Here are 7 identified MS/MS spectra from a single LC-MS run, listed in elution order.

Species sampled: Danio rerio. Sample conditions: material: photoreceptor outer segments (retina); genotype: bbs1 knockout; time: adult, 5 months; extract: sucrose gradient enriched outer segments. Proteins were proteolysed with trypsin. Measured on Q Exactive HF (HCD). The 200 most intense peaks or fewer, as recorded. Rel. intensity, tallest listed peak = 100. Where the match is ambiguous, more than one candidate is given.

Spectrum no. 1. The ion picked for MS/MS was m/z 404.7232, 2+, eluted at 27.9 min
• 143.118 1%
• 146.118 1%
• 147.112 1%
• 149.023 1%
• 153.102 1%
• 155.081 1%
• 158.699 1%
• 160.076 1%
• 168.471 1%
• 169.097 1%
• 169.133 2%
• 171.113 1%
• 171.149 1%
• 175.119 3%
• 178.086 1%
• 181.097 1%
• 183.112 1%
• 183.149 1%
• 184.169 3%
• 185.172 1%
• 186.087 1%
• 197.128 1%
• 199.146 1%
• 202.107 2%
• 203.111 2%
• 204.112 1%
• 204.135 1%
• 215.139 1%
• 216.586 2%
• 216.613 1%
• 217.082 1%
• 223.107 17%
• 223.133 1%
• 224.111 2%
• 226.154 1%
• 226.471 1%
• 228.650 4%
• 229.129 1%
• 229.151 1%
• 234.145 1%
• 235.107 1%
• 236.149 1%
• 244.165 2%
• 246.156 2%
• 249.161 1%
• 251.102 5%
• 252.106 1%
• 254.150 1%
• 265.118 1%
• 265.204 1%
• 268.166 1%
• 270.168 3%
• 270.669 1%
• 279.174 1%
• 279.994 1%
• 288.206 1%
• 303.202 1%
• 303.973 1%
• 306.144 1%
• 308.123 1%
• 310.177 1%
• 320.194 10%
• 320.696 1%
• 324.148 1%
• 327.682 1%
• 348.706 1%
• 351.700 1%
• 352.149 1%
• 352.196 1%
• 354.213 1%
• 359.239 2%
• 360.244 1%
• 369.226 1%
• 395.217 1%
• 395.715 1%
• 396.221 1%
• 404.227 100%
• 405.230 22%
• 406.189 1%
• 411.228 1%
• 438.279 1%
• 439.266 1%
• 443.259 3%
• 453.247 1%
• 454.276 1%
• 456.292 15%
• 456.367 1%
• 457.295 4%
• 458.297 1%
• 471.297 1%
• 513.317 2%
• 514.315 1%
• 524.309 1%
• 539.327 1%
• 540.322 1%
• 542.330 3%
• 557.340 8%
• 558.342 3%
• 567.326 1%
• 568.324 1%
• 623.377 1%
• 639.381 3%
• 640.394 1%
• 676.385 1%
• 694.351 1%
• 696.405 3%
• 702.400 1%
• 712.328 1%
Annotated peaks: 223.107 = a2, 456.292 = y4, 557.340 = y5, 251.102 = b2, 457.295 = y4 iso1, 228.650 = y4^2, 558.342 = y5 iso1, 270.168 = y5-H2O^2, 175.119 = y1, 359.239 = y3, 224.111 = a2 iso1, 246.156 = y2, 279.174 = y5^2, 229.151 = y4^2 iso1, 270.669 = y5-H2O^2 iso1, 395.217 = p-H2O^2, 352.149 = b3, 439.266 = y4-NH3, 252.106 = b2 iso1, 351.700 = y6-H2O^2, 458.297 = y4 iso2, 360.244 = y3 iso1, 265.118 = YT internal, 229.129 = y2-NH3, 395.715 = p-H2O^2 iso1, 352.196 = y6-NH3^2, 438.279 = y4-H2O, 539.327 = y5-H2O
Suggested sequence: SYTPIAR at M+1 - near certain, 98%
Mods: none; Chemical formula: C36H58N10O11; Intensity explained: 29%; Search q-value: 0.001; Observed mass: 807.432 Da (M+1 peak)

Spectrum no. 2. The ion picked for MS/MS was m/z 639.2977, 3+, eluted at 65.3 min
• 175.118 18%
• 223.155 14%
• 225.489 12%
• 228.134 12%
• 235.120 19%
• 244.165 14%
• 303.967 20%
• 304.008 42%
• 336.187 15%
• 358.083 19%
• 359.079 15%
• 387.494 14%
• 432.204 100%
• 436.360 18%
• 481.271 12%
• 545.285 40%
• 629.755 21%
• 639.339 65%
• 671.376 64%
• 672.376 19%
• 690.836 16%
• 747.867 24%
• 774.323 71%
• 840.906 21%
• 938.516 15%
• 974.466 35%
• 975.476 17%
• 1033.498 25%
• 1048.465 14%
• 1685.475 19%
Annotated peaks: 432.204 = y3, 774.323 = b6, 545.285 = y4, 974.466 = y8, 629.755 = b11^2, 235.120 = b2, 175.118 = y1, 975.476 = y8 iso1, 228.134 = NL internal
Suggested sequence: PHFDYNPASDNLIPC[Carbamidomethyl]R - very likely, 90%
Mods: carbamidomethylation on C15; Chemical formula: C84H122N24O26S; Error: +1.6 ppm; Intensity explained: 41%; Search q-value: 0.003; Observed mass: 1914.871 Da

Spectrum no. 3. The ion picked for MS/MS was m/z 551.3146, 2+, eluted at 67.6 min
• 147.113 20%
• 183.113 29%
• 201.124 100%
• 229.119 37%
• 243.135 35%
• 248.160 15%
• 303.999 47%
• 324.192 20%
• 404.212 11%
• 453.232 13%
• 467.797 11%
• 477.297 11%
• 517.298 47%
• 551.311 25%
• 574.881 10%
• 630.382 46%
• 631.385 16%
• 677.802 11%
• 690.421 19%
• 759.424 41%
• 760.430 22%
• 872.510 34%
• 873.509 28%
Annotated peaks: 201.124 = a2, 517.298 = y4, 630.382 = y5, 759.424 = y6, 229.119 = b2, 243.135 = LE internal, 872.510 = y7, 873.509 = y7 iso1, 760.430 = y6 iso1, 324.192 = b3-H2O, 147.113 = y1, 631.385 = y5 iso1, 453.232 = b4-H2O, 404.212 = y3
Suggested sequence: EVLEILQEK at M+1 - near certain, 99%
Mods: none; Chemical formula: C49H85N11O17; Intensity explained: 73%; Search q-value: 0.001; Observed mass: 1100.615 Da (M+1 peak)

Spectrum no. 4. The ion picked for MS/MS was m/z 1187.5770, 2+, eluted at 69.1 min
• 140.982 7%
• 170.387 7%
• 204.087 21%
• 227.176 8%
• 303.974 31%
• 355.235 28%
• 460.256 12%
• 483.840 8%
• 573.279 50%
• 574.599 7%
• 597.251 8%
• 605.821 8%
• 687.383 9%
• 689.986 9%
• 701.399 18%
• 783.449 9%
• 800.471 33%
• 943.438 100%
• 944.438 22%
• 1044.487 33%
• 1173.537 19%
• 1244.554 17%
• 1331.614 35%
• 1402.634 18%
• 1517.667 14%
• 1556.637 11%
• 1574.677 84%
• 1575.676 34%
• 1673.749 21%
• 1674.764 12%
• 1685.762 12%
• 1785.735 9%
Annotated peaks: 943.438 = y9, 1574.677 = y16, 573.279 = y5, 1331.614 = y13, 1575.676 = y16 iso1, 800.471 = b7, 1044.487 = y10, 355.235 = b3, 944.438 = y9 iso1, 1673.749 = y17, 1173.537 = y11, 1402.634 = y14, 701.399 = b6, 1244.554 = y12, 1517.667 = y15, 1674.764 = y17 iso1, 460.256 = LQFA internal, 783.449 = b7-NH3, 227.176 = b2, 597.251 = PGSEPE internal
Suggested sequence: LLQFAQVGDASAETPGSEPEAEK - near certain, 99%
Mods: none; Chemical formula: C102H160N26O39; Error: +2.5 ppm; Intensity explained: 80%; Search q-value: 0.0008; Observed mass: 2373.139 Da

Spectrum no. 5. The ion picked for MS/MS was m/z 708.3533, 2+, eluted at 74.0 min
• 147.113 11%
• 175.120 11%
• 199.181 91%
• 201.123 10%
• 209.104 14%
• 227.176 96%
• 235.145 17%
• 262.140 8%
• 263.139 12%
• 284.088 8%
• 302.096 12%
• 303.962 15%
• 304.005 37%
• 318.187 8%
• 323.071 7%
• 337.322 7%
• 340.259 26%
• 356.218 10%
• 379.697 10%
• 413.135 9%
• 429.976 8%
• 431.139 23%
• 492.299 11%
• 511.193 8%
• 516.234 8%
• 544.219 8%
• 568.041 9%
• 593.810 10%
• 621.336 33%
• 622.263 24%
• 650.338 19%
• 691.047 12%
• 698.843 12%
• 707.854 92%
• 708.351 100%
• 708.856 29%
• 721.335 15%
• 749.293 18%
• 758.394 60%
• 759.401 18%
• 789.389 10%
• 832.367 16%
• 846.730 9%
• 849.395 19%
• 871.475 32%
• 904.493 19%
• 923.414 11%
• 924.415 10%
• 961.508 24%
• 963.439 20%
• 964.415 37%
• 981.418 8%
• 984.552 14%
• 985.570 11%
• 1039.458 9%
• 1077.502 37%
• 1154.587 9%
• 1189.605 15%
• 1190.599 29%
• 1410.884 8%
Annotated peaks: 708.351 = p^2 iso1, 707.854 = p^2, 758.394 = y6, 621.336 = y5, 871.475 = y7, 708.856 = p^2 iso2, 431.139 = b4, 650.338 = y11^2, 759.401 = y6 iso1, 984.552 = y8, 698.843 = p-H2O^2, 302.096 = b3, 923.414 = b8, 492.299 = y4, 175.120 = y1, 924.415 = b8 iso1, 379.697 = y6^2, 356.218 = ELL internal, 413.135 = b4-H2O, 544.219 = b5, 284.088 = b3-H2O
Suggested sequence: DGEELLHEVAFR at M+1 - near certain, 99%
Mods: none; Chemical formula: C62H95N17O21; Intensity explained: 41%; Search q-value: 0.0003; Observed mass: 1414.692 Da (M+1 peak)

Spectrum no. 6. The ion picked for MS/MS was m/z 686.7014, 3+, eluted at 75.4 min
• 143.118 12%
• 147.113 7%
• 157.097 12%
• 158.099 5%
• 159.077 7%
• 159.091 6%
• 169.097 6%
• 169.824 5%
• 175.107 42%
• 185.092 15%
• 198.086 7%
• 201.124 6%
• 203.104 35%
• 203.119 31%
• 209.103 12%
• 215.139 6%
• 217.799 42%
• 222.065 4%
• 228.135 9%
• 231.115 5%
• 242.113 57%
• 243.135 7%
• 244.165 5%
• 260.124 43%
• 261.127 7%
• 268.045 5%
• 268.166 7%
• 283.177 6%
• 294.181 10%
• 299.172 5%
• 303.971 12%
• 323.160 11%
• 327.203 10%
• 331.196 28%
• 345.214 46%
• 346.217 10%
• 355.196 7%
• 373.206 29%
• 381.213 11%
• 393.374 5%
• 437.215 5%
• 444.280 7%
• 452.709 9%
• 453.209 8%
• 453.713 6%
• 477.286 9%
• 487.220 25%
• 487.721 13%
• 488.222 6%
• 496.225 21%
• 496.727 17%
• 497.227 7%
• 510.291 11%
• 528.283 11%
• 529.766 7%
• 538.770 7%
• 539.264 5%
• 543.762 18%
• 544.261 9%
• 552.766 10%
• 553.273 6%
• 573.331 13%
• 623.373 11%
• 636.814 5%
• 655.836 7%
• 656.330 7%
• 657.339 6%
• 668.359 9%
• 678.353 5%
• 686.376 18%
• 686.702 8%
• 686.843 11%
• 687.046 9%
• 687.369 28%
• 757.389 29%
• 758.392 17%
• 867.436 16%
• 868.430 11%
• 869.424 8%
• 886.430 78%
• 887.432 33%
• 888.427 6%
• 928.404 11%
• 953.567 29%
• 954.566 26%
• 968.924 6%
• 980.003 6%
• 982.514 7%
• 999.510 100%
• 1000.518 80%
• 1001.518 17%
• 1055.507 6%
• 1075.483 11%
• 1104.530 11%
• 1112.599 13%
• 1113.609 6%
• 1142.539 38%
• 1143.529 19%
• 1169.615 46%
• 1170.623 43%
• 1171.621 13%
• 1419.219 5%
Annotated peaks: 953.567 = y9, 331.196 = y3, 954.566 = y9 iso1, 487.220 = b9-H2O^2, 496.225 = b9^2, 543.762 = b10-H2O^2, 496.727 = b9^2 iso1, 573.331 = y5, 487.721 = b9-H2O^2 iso1, 157.097 = y3-H2O^2, 209.103 = b2, 323.160 = b6^2, 1104.530 = b10, 552.766 = b10^2, 477.286 = y9^2, 452.709 = b8^2, 544.261 = b10-H2O^2 iso1, 453.209 = b8^2 iso1, 147.113 = y1, 444.280 = y4, 497.227 = b9^2 iso2, 488.222 = b9-H2O^2 iso2, 553.273 = b10^2 iso1, 453.713 = b8^2 iso2, 636.814 = b12^2, 437.215 = b4
Suggested sequence: HAIDAHMQSIPAVLEIPSK at M+1 - near certain, 99%
Mods: none; Chemical formula: C91H149N25O27S; Intensity explained: 20%; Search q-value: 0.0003; Observed mass: 2057.082 Da (M+1 peak)

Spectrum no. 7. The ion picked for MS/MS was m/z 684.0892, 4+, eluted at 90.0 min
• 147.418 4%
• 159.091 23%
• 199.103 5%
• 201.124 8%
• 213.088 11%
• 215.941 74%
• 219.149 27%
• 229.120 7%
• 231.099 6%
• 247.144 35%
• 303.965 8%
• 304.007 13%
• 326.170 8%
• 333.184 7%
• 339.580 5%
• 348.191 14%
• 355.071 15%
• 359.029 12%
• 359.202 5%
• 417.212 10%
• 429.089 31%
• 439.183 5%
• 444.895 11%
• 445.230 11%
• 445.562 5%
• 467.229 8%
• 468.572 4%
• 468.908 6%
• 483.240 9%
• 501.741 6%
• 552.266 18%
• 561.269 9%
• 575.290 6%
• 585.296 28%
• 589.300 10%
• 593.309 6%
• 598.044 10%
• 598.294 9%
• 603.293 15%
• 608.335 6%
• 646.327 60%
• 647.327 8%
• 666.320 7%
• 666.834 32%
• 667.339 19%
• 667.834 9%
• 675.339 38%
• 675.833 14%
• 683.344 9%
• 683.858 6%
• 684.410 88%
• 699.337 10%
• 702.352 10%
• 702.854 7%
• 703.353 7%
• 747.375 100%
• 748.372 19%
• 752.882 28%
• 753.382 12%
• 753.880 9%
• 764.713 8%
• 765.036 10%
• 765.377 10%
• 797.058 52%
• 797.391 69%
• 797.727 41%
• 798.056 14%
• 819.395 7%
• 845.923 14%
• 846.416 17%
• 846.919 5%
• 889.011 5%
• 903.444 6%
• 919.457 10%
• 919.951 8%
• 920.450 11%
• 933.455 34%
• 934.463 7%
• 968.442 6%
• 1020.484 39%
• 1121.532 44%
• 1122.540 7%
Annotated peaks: 797.391 = y20^3 iso1, 797.058 = y20^3, 797.727 = y20^3 iso2, 666.834 = y11^2, 752.882 = y13^2, 585.296 = y5, 159.091 = immonium W, 667.339 = y11^2 iso1, 748.372 = PEHLRD internal, 552.266 = PPEDL internal, 798.056 = y20^3 iso3, 845.923 = y14^2, 753.382 = y13^2 iso1, 445.230 = y11^3 iso1, 444.895 = y11^3, 213.088 = b2-H2O, 920.450 = y15^2 iso2, 598.044 = y20^4, 699.337 = PPEDLF internal, 919.457 = y15^2, 702.352 = y12^2, 598.294 = y20^4 iso1, 753.880 = y13^2 iso2, 919.951 = y15^2 iso1, 764.713 = y19^3, 326.170 = b3-H2O, 702.854 = y12^2 iso1, 703.353 = y12^2 iso2, 231.099 = b2, 468.908 = y12^3 iso1, 445.562 = y11^3 iso2, 359.202 = y3, 439.183 = PPED internal, 468.572 = y12^3
Suggested sequence: ETLPPEDLFWTAPEHLRDPESPR at M+1 - very likely, 90%
Mods: none; Chemical formula: C123H182N32O39; Intensity explained: 38%; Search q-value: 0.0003; Observed mass: 2732.328 Da (M+1 peak)